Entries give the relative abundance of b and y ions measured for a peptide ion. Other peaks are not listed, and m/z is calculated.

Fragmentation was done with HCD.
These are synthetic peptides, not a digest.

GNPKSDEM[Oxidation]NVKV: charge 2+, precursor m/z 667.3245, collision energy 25
(1162.577,5) y10
(1088.468,19) b10
(1065.525,2) y9
(989.399,5) b9
(937.430,17) y8
(875.356,2) b8
(850.398,3) y7
(735.371,4) y6
(728.321,2) b7
(638.814,2) y11++
(608.785,4) b11++
(606.328,2) y5
(599.278,4) b6
(581.792,100) y10++
(544.737,5) b10++
(533.266,1) y9++
(495.203,4) b9++
(484.251,2) b5
(459.293,1) y4
(438.182,1) b8++
(397.219,2) b4
(345.250,2) y3
(269.124,2) b3
(246.181,20) y2
(172.072,5) b2

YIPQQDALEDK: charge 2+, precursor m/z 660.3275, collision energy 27
(1043.500,25) y9
(946.448,2) y8
(818.389,5) y7
(690.330,1) y6
(578.796,1) y10++
(575.304,2) y5
(522.254,100) y9++
(504.266,1) y4
(473.727,1) y8++
(391.182,1) y3
(374.207,1) b3
(277.155,6) b2
(262.140,2) y2
(147.113,1) y1

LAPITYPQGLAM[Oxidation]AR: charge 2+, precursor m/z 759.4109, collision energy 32
(1333.693,4) y12
(1236.641,5) y11
(1123.556,37) y10
(1022.509,22) y9
(941.509,1) b9
(859.445,100) y8
(762.393,5) y7
(702.869,1) y13++
(667.350,18) y12++
(659.376,2) b6
(634.334,7) y6
(577.313,1) y5
(562.282,1) y10++
(511.758,5) y9++
(496.313,2) b5
(464.229,3) y4
(430.226,19) y8++
(395.265,2) b4
(393.191,1) y3
(381.700,1) y7++
(282.181,11) b3
(246.156,1) y2
(185.128,4) b2
(175.119,2) y1

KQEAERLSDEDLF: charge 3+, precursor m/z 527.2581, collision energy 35
(1301.597,9) b11
(1057.527,2) b9
(855.468,1) b7
(742.384,2) b6
(707.844,10) b12++
(651.302,100) b11++
(593.789,15) b10++
(586.283,2) b5
(529.267,19) b9++
(471.754,2) b8++
(428.238,1) b7++
(386.203,2) b3
(371.696,2) b6++
(279.170,5) y2
(257.161,5) b2
(166.086,100) y1

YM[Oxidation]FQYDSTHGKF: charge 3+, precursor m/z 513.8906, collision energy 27
(1082.490,8) y9
(954.432,56) y8
(864.323,2) b6
(791.368,18) y7
(749.296,3) b5
(688.801,32) y11++
(676.341,15) y6
(615.283,100) y10++
(589.309,7) y5
(586.233,11) b4
(541.749,13) y9++
(488.262,18) y4
(477.719,15) y8++
(458.174,7) b3
(396.188,6) y7++
(351.203,12) y3
(338.674,13) y6++
(311.106,47) b2
(295.158,3) y5++
(294.181,5) y2
(244.634,8) y4++
(166.086,23) y1

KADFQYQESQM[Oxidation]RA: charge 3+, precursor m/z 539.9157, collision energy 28
(1028.447,3) y8
(1010.458,6) b8
(881.415,18) b7
(865.383,19) y7
(753.357,51) b6
(737.325,94) y6
(652.290,1) y10++
(608.282,86) y5
(590.293,100) b5
(578.756,1) y9++
(549.249,3) b9++
(521.250,33) y4
(514.727,8) y8++
(505.733,14) b8++
(462.235,18) b4
(441.211,9) b7++
(433.195,9) y7++
(393.191,27) y3
(377.182,14) b6++
(369.166,3) y6++
(315.166,12) b3
(304.645,18) y5++
(295.650,17) b5++
(261.129,5) y4++
(246.156,9) y2
(200.139,5) b2

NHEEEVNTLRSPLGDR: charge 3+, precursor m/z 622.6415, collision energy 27
(846.403,6) b15++
(807.908,100) y14++
(760.379,1) b13++
(743.386,32) y13++
(738.305,1) b6
(678.865,8) y12++
(639.237,2) b5
(614.344,11) y11++
(564.810,3) y10++
(381.152,7) b3
(290.146,3) y2
(252.109,32) b2
(175.119,16) y1

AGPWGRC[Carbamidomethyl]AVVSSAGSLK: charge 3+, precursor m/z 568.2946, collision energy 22
(1054.525,3) b10
(955.457,28) b9
(918.525,2) y10
(856.388,13) b8
(847.488,14) y9
(816.420,4) y16++
(787.909,15) y15++
(785.351,1) b7
(748.420,83) y8
(739.383,14) y14++
(649.352,91) y7
(646.343,31) y13++
(617.832,1) y12++
(614.798,2) b12++
(571.282,16) b11++
(562.320,30) y6
(527.766,55) b10++
(478.232,100) b9++
(475.287,9) y5
(469.219,3) b5
(428.698,35) b8++
(424.248,4) y9++
(412.198,2) b4
(404.250,7) y4
(393.179,3) b7++
(374.714,17) y8++
(325.179,4) y7++
(313.164,1) b6++
(226.119,2) b3
(147.113,1) y1
(129.066,3) b2

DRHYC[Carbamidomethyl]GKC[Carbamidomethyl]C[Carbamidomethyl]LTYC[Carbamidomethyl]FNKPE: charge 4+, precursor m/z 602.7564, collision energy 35
(957.413,9) y7
(917.405,6) b7
(807.834,7) b12++
(794.350,33) y6
(789.310,7) b6
(732.288,11) b5
(726.302,20) b11++
(675.779,14) b10++
(634.320,33) y5
(619.237,17) b9++
(572.258,27) b4
(539.221,13) b8++
(538.892,3) b12+++
(487.251,31) y4
(484.537,11) b11+++
(479.210,9) y7++
(459.206,11) b7++
(450.855,5) b10+++
(413.160,8) b9+++
(409.194,42) b3
(397.679,9) y6++
(395.158,5) b6++
(373.208,28) y3
(366.648,10) b5++
(317.663,3) y5++
(286.632,7) b4++
(272.135,20) b2
(245.113,100) y2
(244.129,2) y4++
(205.101,9) b3++
(187.108,18) y3++
(148.060,55) y1

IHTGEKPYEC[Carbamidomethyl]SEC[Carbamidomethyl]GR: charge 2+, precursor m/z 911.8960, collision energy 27
(1572.642,36) y13
(1471.594,18) y12
(1431.621,8) b12
(1285.530,21) y10
(1157.435,100) y9
(1055.516,8) b9
(855.354,42) y14++
(786.825,95) y13++
(768.276,15) y6
(666.357,46) b6
(538.262,33) b5
(352.198,28) b3
(251.150,44) b2

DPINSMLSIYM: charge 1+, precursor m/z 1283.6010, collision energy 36
(971.487,14) b9
(858.403,42) b8
(771.371,74) b7
(658.286,100) b6
(527.246,96) b5
(513.238,6) y4
(440.214,79) b4
(326.171,64) b3
(313.122,33) y2
(213.087,31) b2

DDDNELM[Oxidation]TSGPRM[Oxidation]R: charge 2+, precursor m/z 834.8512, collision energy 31
(777.338,68) y13++
(719.824,93) y12++
(702.258,2) b6
(662.311,100) y11++
(605.289,4) y10++
(589.174,25) b5
(540.768,15) y9++
(460.131,5) b4
(346.088,3) b3
(322.154,3) y2
(175.119,26) y1

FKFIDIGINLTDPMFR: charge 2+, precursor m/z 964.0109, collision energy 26
(1651.851,12) y14
(1504.783,11) y13
(1391.699,27) y12
(1377.741,40) b12
(1276.672,27) y11
(1262.714,2) b11
(1163.588,62) y10
(1161.667,6) b10
(1106.566,13) y9
(1048.583,2) b9
(993.482,32) y8
(934.540,18) b8
(890.477,2) y15++
(879.439,10) y7
(826.429,2) y14++
(821.456,7) b7
(766.355,12) y6
(764.434,32) b6
(665.308,10) y5
(651.350,28) b5
(550.281,100) y4
(536.323,12) b4
(423.239,17) b3
(322.187,1) y2
(276.171,24) b2
(175.119,6) y1